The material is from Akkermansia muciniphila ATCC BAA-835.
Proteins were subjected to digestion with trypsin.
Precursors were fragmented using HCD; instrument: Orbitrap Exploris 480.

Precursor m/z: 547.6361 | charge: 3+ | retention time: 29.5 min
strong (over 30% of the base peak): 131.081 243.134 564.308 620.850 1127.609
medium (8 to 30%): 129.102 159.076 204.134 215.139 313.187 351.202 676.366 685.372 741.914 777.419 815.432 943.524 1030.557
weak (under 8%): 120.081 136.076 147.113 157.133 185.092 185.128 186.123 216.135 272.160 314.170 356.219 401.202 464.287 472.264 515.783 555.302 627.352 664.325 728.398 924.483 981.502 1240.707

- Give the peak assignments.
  [(120.081, "imm(F)"), (129.102, "y1-H2O"), (131.081, "a2"), (136.076, "imm(Y)"), (147.113, "y1"), (157.133, "int AI-CO"), (159.076, "b2"), (185.092, "int PS"), (185.128, "int AI"), (186.123, "y2-H2O"), (204.134, "y2"), (215.139, "int IE-CO"), (216.135, "int SK"), (243.134, "int IE"), (272.160, "b3"), (313.187, "int PSK"), (314.170, "int AIE"), (351.202, "y3"), (356.219, "int IEL"), (401.202, "b4"), (464.287, "y4"), (472.264, "y8++"), (515.783, "y9++"), (555.302, "y10-H2O++"), (564.308, "y10++"), (620.850, "y11++"), (627.352, "y5"), (676.366, "y12-H2O++"), (685.372, "y12++"), (728.398, "y6"), (741.914, "y13++"), (815.432, "y7"), (943.524, "y8"), (1030.557, "y9"), (1127.609, "y10")]

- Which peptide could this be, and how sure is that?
  SAIELPSKSTYIFGK - firm